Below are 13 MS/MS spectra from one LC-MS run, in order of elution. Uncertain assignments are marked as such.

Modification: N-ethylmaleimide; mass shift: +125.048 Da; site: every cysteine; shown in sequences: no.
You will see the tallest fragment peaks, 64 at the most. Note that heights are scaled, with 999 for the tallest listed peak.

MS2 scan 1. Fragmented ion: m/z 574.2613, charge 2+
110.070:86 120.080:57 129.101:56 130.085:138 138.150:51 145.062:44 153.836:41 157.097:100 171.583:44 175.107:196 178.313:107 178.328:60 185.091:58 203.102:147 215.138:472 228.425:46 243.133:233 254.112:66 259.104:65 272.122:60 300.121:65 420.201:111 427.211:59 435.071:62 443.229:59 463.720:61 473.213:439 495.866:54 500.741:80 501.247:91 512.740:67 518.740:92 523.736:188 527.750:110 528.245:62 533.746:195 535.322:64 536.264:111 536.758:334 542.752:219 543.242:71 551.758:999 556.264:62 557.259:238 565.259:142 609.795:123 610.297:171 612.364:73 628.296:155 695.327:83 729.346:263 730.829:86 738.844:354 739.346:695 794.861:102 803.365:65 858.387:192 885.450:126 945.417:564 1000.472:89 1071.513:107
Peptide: TTSETAHNMR
Match confidence: 0.99
Not ruled out: none in contention
Theoretical neutral mass: 1146.5088 Da | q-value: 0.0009
Annotation: 945.42 [y8+], 473.21 [y8++], 729.35 [y6+], 557.26 [y4+], 175.11 [a2+], 858.39 [y7+], 523.74 [y9++], 628.30 [y5+], 203.10 [b2+], 565.26 [p-H2O++], 420.20 [y3+], 110.07 [imm H], 272.12 [b3-H2O+], 185.09 [b2-H2O+]

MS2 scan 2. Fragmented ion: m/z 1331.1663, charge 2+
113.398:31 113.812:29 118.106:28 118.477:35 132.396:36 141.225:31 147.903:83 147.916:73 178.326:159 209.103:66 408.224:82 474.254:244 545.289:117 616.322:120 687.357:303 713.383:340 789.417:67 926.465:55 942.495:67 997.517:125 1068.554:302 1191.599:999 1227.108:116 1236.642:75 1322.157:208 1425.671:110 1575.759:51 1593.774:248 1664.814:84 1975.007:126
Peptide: HAAPPAAAPAAAAPAPQQ[Deamidated]EGTAPAAPTEK
Match confidence: 0.45
Not ruled out: HAAPPAAAPAAAAPAPQ[Deamidated]QEGTAPAAPTEK (0.45); none of these (0.10)
Taxon: Rhodotorula toruloides
Annotation (top candidate): 1191.60 [y26++], 713.38 [y7+], 687.36 [b8+], 1068.55 [b13+], 1593.77 [y16+], 474.25 [b5+], 1322.16 [p-H2O++], 1975.01 [y21+], 997.52 [b12+], 616.32 [b7+], 545.29 [b6+], 1227.11 [y27++], 1425.67 [y14+], 1664.81 [y17+], 408.22 [int(PPAAA)], 1236.64 [b15+], 942.50 [y10+], 209.10 [b2+], 1575.76 [y16-H2O+]

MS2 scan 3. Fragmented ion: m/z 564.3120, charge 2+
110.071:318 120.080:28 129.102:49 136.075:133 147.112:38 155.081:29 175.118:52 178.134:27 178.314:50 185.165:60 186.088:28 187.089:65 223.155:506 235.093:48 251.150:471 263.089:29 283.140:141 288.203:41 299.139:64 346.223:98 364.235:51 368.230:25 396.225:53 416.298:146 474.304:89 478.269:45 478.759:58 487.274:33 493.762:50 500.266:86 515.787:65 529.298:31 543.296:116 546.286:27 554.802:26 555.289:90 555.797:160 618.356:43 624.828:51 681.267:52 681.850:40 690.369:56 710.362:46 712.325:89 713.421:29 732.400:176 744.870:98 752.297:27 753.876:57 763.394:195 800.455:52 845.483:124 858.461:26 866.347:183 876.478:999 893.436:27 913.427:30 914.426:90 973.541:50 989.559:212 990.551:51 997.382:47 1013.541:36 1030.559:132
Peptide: PGQLNSDLRK
Match confidence: 0.99
Not ruled out: none in contention
Theoretical neutral mass: 1126.6095 Da | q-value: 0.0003
Annotation: 732.40 [y6+], 555.80 [p-NH3++], 416.30 [y3+], 283.14 [b3+], 1030.56 [y9+], 845.48 [y7+], 712.33 [b7+], 515.79 [y9++], 478.76 [y8-NH3++], 396.23 [b4+], 973.54 [y8+], 129.10 [y1-H2O+], 478.27 [y8-H2O++], 618.36 [y5+], 147.11 [y1+], 1013.54 [y9-NH3+], 487.27 [y8++], 155.08 [b2+], 368.23 [a4+]

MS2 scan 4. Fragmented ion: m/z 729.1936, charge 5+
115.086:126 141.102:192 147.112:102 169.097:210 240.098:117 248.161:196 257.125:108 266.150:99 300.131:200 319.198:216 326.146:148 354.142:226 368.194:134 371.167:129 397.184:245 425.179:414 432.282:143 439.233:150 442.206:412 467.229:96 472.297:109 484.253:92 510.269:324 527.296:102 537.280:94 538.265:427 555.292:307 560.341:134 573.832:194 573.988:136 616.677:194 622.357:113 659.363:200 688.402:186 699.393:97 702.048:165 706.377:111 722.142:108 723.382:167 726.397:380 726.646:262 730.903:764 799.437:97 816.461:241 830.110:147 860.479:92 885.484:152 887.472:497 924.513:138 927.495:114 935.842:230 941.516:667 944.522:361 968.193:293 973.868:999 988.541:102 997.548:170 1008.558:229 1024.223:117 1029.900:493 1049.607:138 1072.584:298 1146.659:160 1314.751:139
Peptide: AAGGNALPAPPAPHRPAPPKPPGPPQQQQQQQLATK
Match confidence: 0.99
Not ruled out: none in contention
Theoretical neutral mass: 3640.9339 Da | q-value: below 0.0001 | Taxon: Rhodotorula toruloides
Annotation: 973.87 [y27+++], 941.52 [y26+++], 887.47 [y16++], 1029.90 [y29+++], 538.27 [b7-NH3+], 425.18 [b6-NH3+], 442.21 [b6+], 944.52 [y8+], 555.29 [b7+], 1072.58 [y9+], 816.46 [y7+], 354.14 [b5-NH3+], 319.20 [y3+], 169.10 [int(PA)], 300.13 [int(AGGN)], 248.16 [y2+], 141.10 [int(PA-CO)], 688.40 [y6+], 997.55 [y28+++], 723.38 [b9+], 885.48 [y24+++], 432.28 [y4+], 560.34 [y5+], 371.17 [b5+], 115.09 [a2+], 927.50 [y8-NH3+], 257.13 [b4+], 527.30 [a7+], 147.11 [y1+], 988.54 [b12+], 266.15 [int(PAP)], 699.39 [y19+++], 799.44 [y7-NH3+], 537.28 [b7-H2O+]

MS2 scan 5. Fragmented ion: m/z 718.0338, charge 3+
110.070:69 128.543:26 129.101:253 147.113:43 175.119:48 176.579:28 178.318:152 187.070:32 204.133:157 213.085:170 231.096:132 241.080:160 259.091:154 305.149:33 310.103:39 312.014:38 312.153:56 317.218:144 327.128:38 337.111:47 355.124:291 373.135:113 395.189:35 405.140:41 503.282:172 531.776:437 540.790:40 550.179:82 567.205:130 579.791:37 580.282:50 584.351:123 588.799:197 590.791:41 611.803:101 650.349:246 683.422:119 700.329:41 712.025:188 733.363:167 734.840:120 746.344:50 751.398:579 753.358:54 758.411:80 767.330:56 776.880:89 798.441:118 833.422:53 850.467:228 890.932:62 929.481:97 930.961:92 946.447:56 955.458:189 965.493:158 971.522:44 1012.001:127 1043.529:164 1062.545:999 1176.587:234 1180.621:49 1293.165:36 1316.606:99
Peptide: KLEDLSPSTHNMDVPNVVR picked at isotope +1
Match confidence: 0.99
Not ruled out: none in contention
Theoretical neutral mass: 2150.0790 Da | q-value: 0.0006
Annotation: 955.46 [y17++], 712.03 [p-NH3+++], 733.36 [y13++], 1043.53 [y9+], 1012.00 [y18++], 584.35 [y5+], 734.84 [b13++], 683.42 [y6+], 798.44 [y7+], 611.80 [b11++], 929.48 [y8+], 776.88 [y14++], 110.07 [imm H], 890.93 [y16++], 312.15 [int(DVP)], 946.45 [y17-H2O++], 833.42 [y15++], 175.12 [y1+], 590.79 [y10++]

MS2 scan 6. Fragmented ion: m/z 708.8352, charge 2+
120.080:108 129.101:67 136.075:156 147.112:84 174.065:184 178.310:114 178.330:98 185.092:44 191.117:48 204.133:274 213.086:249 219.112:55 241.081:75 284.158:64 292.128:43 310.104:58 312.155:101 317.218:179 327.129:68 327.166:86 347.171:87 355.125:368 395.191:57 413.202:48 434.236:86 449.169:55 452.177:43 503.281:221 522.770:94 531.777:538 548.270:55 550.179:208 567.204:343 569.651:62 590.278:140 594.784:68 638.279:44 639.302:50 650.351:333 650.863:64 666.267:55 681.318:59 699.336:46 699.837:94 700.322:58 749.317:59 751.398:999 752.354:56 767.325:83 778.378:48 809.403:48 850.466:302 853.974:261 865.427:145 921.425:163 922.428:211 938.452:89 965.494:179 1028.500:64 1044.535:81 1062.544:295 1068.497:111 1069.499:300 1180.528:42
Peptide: [Glu->pyro-Glu]-EENPDVTFGEIGK
Match confidence: 0.75
Not ruled out: none of these (0.25)
Annotation: 751.40 [y7+], 531.78 [y10++], 355.13 [b3+], 567.20 [b5+], 650.35 [y6+], 850.47 [y8+], 1062.54 [y10+], 204.13 [y2+], 213.09 [a2+], 503.28 [y5+], 550.18 [b5-NH3+], 965.49 [y9+], 317.22 [y3+], 120.08 [imm F], 312.16 [int(PDV)], 522.77 [y10-H2O++], 147.11 [y1+], 767.33 [b7+], 1044.54 [y10-H2O+], 241.08 [b2+], 327.13 [a3+], 129.10 [y1-H2O+], 700.32 [p-NH3++], 666.27 [b6+], 413.20 [int(PDVT)], 638.28 [a6+], 452.18 [b4+]

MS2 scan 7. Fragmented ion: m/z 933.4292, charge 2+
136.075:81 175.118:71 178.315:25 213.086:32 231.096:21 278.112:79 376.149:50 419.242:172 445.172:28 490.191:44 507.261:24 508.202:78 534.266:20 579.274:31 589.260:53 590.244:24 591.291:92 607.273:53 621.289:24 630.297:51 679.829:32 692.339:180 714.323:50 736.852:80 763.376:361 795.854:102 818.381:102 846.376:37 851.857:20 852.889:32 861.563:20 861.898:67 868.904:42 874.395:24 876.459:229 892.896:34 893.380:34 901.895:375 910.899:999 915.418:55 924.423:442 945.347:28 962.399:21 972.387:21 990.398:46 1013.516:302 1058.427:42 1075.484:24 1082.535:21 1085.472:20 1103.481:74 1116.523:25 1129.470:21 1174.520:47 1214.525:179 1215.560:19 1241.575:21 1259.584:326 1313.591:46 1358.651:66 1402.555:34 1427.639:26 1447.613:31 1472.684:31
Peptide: ETYNVCH[Oxidation]LATGDMLR picked at isotope +2
Match confidence: 0.65
Not ruled out: none of these (0.35)
Annotation: 763.38 [y7+], 876.46 [y8+], 692.34 [y6+], 419.24 [y3+], 591.29 [y5+], 136.08 [imm Y], 508.20 [b4+], 175.12 [y1+], 589.26 [b5-H2O+], 607.27 [b5+], 376.15 [b3-H2O+], 490.19 [b4-H2O+], 213.09 [b2-H2O+], 579.27 [a5+], 590.24 [b5-NH3+], 231.10 [b2+], 534.27 [y4+]

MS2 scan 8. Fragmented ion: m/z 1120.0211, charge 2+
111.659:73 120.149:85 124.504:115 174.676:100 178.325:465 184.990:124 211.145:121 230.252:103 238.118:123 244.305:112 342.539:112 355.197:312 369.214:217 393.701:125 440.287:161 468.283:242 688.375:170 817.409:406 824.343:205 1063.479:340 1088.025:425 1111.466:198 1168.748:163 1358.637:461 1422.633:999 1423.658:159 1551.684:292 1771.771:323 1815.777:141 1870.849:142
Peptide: IPSAVGYQ[Deamidated]PTLATDM[Oxidation]GGMQER
Match confidence: 0.55
Not ruled out: IPSAVGYQ[Deamidated]PTLATDMGGM[Oxidation]QER (0.35)
Annotation (top candidate): 1422.63 [y13+], 1358.64 [y13-CH4SO+], 1088.03 [p-CH4SO++], 817.41 [b8+], 1063.48 [y20++], 1771.77 [y16+], 355.20 [int(PSAV)], 1551.68 [y14+], 468.28 [b5+], 369.21 [b4+], 824.34 [y7+], 1111.47 [y10+], 688.38 [b7+], 440.29 [a5+], 1870.85 [y17+], 211.15 [b2+]

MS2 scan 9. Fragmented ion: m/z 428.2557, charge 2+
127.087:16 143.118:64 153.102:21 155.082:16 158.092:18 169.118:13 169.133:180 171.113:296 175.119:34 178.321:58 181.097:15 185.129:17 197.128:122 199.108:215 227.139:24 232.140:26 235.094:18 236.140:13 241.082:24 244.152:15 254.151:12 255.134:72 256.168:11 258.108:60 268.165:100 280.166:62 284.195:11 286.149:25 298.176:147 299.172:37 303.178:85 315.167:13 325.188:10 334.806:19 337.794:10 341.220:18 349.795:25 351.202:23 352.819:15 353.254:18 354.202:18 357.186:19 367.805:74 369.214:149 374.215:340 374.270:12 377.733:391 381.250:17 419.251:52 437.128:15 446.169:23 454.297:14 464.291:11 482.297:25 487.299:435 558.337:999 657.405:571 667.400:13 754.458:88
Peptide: TPVAIAAGR
Match confidence: 0.99
Not ruled out: none in contention
Theoretical neutral mass: 854.4974 Da | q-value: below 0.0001
Annotation: 558.34 [y6+], 657.41 [y7+], 487.30 [y5+], 377.73 [y8++], 374.22 [y4+], 171.11 [a2+], 199.11 [b2+], 169.13 [int(PV-CO)], 369.21 [b4+], 298.18 [b3+], 197.13 [int(PV)], 268.17 [int(PVA)], 754.46 [y8+], 303.18 [y3+], 280.17 [b3-H2O+], 419.25 [p-H2O++], 175.12 [y1+], 232.14 [y2+], 482.30 [b5+], 286.15 [y3-NH3+], 351.20 [b4-H2O+], 357.19 [y4-NH3+], 341.22 [a4+], 158.09 [y1-NH3+], 381.25 [int(PVAI)], 185.13 [int(AI)], 181.10 [b2-H2O+], 244.15 [y5++], 284.20 [int(VAI)], 464.29 [b5-H2O+], 256.17 [int(AIA)]

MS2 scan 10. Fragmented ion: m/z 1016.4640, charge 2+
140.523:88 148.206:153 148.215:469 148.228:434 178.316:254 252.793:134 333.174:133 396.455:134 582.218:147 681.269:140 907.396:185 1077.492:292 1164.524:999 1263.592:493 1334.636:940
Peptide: AANCGGVAVSGLEMAQN[Deamidated]SAR
Match confidence: 0.55
Not ruled out: AANCGGVAVSGLEMAQ[Deamidated]NSAR (0.30); none of these (0.15)
Annotation (top candidate): 1164.52 [y11+], 1334.64 [y13+], 1263.59 [y12+], 1077.49 [y10+], 907.40 [y8+], 681.27 [b7-NH3+]

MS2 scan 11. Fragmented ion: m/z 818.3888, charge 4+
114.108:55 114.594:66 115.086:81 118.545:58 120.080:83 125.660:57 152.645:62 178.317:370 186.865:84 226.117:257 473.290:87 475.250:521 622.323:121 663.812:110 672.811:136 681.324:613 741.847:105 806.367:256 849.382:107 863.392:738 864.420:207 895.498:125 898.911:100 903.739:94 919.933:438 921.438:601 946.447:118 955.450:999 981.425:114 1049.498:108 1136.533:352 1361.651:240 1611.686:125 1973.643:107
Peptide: FN[Deamidated]GGGHINHTLFWENLAPQSQGGGQFPSSGK
Match confidence: 0.70
Not ruled out: FNGGGHIN[Deamidated]HTLFWENLAPQSQGGGQFPSSGK (0.10); none of these (0.20)
Annotation (top candidate): 955.45 [b17++], 863.39 [b15++], 681.32 [y14++], 921.44 [y10+], 475.25 [y5+], 919.93 [b16++], 1136.53 [y12+], 226.12 [int(PQ)], 806.37 [b14++], 1361.65 [y14+], 864.42 [y9+], 672.81 [y14-NH3++], 622.32 [y6+], 1049.50 [y11+], 741.85 [b13++], 120.08 [imm F]

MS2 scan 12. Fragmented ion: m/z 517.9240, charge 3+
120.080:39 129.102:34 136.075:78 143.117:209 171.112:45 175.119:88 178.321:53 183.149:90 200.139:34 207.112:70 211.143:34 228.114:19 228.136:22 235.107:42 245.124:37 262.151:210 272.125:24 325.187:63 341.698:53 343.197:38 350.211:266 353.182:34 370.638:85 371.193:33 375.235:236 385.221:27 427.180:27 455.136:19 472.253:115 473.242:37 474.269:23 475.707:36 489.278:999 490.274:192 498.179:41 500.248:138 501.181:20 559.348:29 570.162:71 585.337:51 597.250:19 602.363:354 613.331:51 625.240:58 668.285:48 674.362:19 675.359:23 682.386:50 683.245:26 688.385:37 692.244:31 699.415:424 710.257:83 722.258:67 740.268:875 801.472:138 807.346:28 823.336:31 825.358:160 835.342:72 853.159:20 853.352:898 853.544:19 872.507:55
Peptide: GIVDSEDLPLNISR, carrying an aluminium ion in place of three protons (+23.958 Da) at an undetermined site
Match confidence: 0.90
Not ruled out: none in contention
Annotation: 489.28 [y4+], 853.35 [b8+], 740.27 [b7+], 699.42 [y6+], 602.36 [y5+], 350.21 [y6++], 375.24 [y3+], 262.15 [y2+], 143.12 [a2+], 825.36 [a8+], 472.25 [y4-NH3+], 183.15 [int(LP-CO)], 175.12 [y1+], 835.34 [b8-H2O+], 722.26 [b7-H2O+], 325.19 [int(PLN)], 625.24 [b6+], 341.70 [y6-NH3++], 585.34 [y5-NH3+], 682.39 [y6-NH3+], 171.11 [b2+], 245.12 [y2-NH3+], 200.14 [int(LN-CO)], 211.14 [int(LP)], 228.14 [int(LN)], 455.14 [int(VD[Cation:Al]SE)], 597.25 [a6+]

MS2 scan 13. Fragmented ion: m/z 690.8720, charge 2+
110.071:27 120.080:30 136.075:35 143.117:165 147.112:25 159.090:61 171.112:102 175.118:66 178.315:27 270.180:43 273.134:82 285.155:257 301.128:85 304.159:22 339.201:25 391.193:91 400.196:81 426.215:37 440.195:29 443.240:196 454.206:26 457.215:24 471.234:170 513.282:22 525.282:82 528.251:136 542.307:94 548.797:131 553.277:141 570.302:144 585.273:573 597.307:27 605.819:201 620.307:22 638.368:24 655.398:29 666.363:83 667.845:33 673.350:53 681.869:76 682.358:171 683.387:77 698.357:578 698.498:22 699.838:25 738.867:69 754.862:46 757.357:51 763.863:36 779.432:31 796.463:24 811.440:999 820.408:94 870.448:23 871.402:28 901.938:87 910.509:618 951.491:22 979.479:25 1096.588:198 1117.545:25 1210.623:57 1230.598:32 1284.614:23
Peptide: GLNWVILGHSER
Match confidence: 0.99
Not ruled out: none in contention
Theoretical neutral mass: 1379.7310 Da | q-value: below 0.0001
Annotation: 811.44 [y7+], 910.51 [y8+], 698.36 [y6+], 585.27 [y5+], 285.16 [b3+], 605.82 [y10++], 1096.59 [y9+], 443.24 [a4+], 682.36 [p-NH3++], 471.23 [b4+], 143.12 [a2+], 570.30 [b5+], 553.28 [b5-NH3+], 528.25 [y4+], 548.80 [y9++], 171.11 [b2+], 542.31 [a5+], 391.19 [y3+], 301.13 [int(NW)], 666.36 [b6-NH3+], 273.13 [int(NW-CO)], 400.20 [int(NWV)], 683.39 [b6+], 681.87 [p-H2O++], 175.12 [y1+], 159.09 [imm W], 1210.62 [y10+], 110.07 [imm H], 597.31 [y10-NH3++], 454.21 [b4-NH3+], 796.46 [b7+], 304.16 [y2+], 513.28 [int(LNWV)]

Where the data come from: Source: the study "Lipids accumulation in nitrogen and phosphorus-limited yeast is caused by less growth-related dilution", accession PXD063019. Species listed for the study: Yarrowia lipolytica and Rhodotorula toruloides. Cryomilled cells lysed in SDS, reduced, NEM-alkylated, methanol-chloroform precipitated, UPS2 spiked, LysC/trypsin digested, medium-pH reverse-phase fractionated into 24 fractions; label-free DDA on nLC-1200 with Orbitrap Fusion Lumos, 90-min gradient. Conditions of this sample: strain: IFO0880; material: cells; method: label-free data-dependent acquisition, Orbitrap Fusion Lumos. Digestion of the proteins employed trypsin. The experiment used HCD for fragmentation.